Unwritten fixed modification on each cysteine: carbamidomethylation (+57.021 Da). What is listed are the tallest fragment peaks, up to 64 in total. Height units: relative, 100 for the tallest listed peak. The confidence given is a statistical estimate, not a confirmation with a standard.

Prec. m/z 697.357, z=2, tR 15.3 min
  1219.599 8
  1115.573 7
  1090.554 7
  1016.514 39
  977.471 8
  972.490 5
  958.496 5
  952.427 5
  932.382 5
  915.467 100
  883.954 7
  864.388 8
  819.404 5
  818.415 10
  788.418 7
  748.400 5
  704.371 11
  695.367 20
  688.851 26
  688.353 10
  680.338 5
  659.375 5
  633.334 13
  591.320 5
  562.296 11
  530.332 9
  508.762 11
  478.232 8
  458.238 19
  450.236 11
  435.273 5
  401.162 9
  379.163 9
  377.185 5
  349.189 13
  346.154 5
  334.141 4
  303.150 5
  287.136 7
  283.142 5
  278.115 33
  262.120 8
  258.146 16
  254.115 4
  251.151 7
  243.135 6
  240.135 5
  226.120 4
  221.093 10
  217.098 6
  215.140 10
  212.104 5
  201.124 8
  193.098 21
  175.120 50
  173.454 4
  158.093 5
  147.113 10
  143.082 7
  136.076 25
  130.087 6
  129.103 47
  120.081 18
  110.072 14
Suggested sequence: FNSTREEIIER
Match probability: 0.99
Molecular formula: C59H96N18O21; Theoretical neutral mass: 1392.6997 Da; Explained intensity: 23%; Cleavages seen: 7 of 10; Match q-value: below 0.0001; Order not shown by the fragments: F1-N2, S3-R5
Ions assigned:
* 120.08 = F immonium
* 158.09 = y1-NH3+
* 175.12 = y1+
* 262.12 = b2+
* 287.14 = y2-NH3+
* 530.33 = y4+
* 659.38 = y5+
* 688.35 = precursor-H2O++
* 688.85 = precursor-NH3++
* 788.42 = y6+
* 864.39 = b7+
* 977.47 = b8+
* 1090.55 = b9+
* 1115.57 = y9-NH3+
* 1219.60 = b10+

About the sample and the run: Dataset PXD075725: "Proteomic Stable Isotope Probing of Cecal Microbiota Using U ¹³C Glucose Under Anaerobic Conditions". Experimental condition: organism: mouse cecal microbiota; treatment: 100% U-13C glucose labelling; medium: deoxygenated M9 medium with 0.3 g/L sodium thioglycolate; setting: anaerobic incubation. Cleaved with trypsin. These are HCD spectra acquired on Orbitrap Fusion Lumos.